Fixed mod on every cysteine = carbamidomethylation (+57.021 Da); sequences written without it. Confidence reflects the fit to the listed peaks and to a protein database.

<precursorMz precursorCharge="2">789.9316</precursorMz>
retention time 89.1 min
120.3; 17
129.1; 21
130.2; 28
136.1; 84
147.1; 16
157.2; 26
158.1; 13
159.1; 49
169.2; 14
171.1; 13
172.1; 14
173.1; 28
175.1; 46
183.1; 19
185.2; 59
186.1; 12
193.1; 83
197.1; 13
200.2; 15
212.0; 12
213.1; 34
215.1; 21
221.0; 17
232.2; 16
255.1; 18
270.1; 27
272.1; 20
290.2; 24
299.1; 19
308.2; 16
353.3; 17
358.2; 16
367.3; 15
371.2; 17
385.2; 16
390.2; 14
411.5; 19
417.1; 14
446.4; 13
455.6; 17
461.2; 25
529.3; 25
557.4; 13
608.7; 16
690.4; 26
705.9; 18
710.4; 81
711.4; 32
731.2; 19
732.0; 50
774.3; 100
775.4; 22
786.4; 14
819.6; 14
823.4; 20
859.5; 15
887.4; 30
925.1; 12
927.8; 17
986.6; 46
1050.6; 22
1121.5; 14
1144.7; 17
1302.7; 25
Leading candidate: VLGTSAYIPELLM[+15.9949]R
Conf.: 99%
Next best: none
PTMs: oxidation on M13
Monoisotopic mass: 1577.8487 Da
Precursor error: -0.0 ppm
Share of listed intensity explained: 33%
Bonds covered: 9 of 13
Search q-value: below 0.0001
Protein match: Bifunctional glutamine synthetase adenylyltransferase/adenylyl-removing enzyme (glnE, A0R082)
Neutral mass: 1577.849 Da
Peak identities:
120.3; 17 "?"
129.1; 21 "?"
130.2; 28 "?"
136.1; 84 "imm(Y)"
147.1; 16 "?"
157.2; 26 "y1-H2O"
158.1; 13 "?"
159.1; 49 "?"
169.2; 14 "?"
171.1; 13 "?"
172.1; 14 "?"
173.1; 28 "?"
175.1; 46 "y1"
183.1; 19 "?"
185.2; 59 "a2"
186.1; 12 "?"
193.1; 83 "?"
197.1; 13 "?"
200.2; 15 "?"
212.0; 12 "?"
213.1; 34 "b2"
215.1; 21 "?"
221.0; 17 "?"
232.2; 16 "?"
255.1; 18 "?"
270.1; 27 "b3"
272.1; 20 "?"
290.2; 24 "?"
299.1; 19 "?"
308.2; 16 "?"
353.3; 17 "b4-H2O"
358.2; 16 "?"
367.3; 15 "?"
371.2; 17 "b4"
385.2; 16 "?"
390.2; 14 "?"
411.5; 19 "?"
417.1; 14 "?"
446.4; 13 "?"
455.6; 17 "?"
461.2; 25 "?"
529.3; 25 "b6"
557.4; 13 "?"
608.7; 16 "?"
690.4; 26 "?"
705.9; 18 "?"
710.4; 81 "?"
711.4; 32 "?"
731.2; 19 "?"
732.0; 50 "?"
774.3; 100 "y6"
775.4; 22 "y6 isotope"
786.4; 14 "?"
819.6; 14 "?"
823.4; 20 "?"
859.5; 15 "?"
887.4; 30 "y7"
925.1; 12 "?"
927.8; 17 "?"
986.6; 46 "?"
1050.6; 22 "y8"
1121.5; 14 "y9"
1144.7; 17 "b11"
1302.7; 25 "?"

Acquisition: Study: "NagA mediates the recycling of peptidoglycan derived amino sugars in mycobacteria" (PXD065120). Sample species: Mycolicibacterium smegmatis. Conditions of this sample: material: whole cells; medium: Middlebrook 7H9; time: mid-exponential phase (OD600 0.8); genotype: nagA deletion mutant. Proteins were subjected to digestion with trypsin. Instrument of acquisition: Orbitrap Fusion. Fragment masses are of low resolution, good to about 0.5 m/z.